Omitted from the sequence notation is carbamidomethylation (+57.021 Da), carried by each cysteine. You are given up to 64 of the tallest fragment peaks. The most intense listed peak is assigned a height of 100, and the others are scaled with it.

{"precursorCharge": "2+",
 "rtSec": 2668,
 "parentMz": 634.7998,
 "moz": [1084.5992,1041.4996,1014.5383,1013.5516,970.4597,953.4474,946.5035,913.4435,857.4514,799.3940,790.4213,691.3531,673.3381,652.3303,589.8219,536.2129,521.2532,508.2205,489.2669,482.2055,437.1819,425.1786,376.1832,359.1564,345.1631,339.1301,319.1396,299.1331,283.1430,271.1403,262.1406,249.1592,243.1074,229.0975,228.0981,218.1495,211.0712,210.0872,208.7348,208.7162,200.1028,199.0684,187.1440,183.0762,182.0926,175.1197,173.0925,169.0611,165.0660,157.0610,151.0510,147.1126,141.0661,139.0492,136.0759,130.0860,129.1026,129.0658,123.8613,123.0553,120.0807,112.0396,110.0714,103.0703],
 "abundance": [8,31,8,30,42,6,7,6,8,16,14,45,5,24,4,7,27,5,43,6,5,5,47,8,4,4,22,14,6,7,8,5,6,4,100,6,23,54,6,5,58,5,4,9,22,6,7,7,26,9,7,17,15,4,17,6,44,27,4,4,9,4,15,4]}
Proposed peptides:
- [Acetyl]-NAAGNFYINDK 75%
Observed mass: 1267.585 Da
Marked peaks:
228.0981 → b2+
200.1028 → a2+
210.0872 → b2-H2O+
376.1832 → y3+
129.1026 → y1-H2O+
489.2669 → y4+
970.4597 → y8+
1041.4996 → y9+
521.2532 → y9++
129.0658 → a1+
652.3303 → y5+
211.0712 → b2-NH3+
319.1396 → internal GNF
136.0759 → imm. Y
147.1126 → y1+
799.3940 → y6+
299.1331 → b3+
157.0610 → b1+
120.0807 → imm. F
262.1406 → y2+
359.1564 → y3-NH3+
271.1403 → a3+
913.4435 → y7+
482.2055 → internal GNFY
130.0860 → y1-NH3+
243.1074 → internal AGN
425.1786 → internal NFY
339.1301 → b4-NH3+

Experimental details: organism=Homo sapiens. Conditions of this sample: run type: fraction series; material: kidney cortex biopsy, pooled; fraction: gel slice 12. Proteolysis: trypsin. The spectra were recorded on Q Exactive HF.